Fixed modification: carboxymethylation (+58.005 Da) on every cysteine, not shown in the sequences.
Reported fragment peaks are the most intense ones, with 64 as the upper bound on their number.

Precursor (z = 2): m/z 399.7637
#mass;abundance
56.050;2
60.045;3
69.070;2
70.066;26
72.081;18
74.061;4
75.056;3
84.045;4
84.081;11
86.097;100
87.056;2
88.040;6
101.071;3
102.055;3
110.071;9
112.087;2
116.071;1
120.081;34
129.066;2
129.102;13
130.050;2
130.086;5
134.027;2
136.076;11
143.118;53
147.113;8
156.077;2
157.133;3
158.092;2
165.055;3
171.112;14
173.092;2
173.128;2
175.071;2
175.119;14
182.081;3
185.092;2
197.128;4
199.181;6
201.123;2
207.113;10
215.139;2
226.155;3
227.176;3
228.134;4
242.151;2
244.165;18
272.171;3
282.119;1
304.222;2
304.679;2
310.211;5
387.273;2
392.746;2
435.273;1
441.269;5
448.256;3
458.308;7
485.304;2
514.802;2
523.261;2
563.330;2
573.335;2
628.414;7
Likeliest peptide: GIGLALVR
Confidence: 0.45
Could also be: GIGLAIVR, probability 0.45
The I/L forms fit the peaks equally well.
Neutral mass: 797.513 Da
Explained peaks for the first candidate:
* 72.081 = imm(V)
* 86.097 = imm(L/I)
* 112.087 = imm(R-17)
* 143.118 = a2
* 158.092 = y1-17
* 171.112 = b2
* 175.119 = y1
* 228.134 = b3
* 242.151 = internal GLA
* 387.273 = y3
* 458.308 = y4
* 628.414 = y6

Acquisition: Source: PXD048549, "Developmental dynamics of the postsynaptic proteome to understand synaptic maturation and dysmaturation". Organisms in this study: Callithrix jacchus and Mus musculus. Conditions of this sample: health: normal; time: adult; extract: postsynaptic density fraction. Protein cleavage by trypsin. Recorded with HCD fragmentation (instrument: Q Exactive HF-X).